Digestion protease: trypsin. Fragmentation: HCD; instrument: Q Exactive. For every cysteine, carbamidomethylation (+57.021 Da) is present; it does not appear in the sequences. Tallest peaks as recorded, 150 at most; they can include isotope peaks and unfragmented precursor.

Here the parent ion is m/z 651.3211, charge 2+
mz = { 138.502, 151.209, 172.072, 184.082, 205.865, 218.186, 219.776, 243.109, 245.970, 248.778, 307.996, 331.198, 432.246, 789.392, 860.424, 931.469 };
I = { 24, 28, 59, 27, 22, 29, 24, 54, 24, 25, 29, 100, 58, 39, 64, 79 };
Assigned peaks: b2 172.07 | b3 243.11 | y3 331.20 | y4 432.25 | y7 789.39 | y8 860.42 | y9 931.47
Proposed peptides:
1. GNAQAADEITPSK | 0.99
Mods: none
Chemical formula: C53H88N16O22
Monoisotopic mass: 1300.6259 Da
Precursor error: +1.3 ppm
Matched intensity: 66%
Cleavages seen: 7 of 12
Precursor neutral mass: 1300.628 Da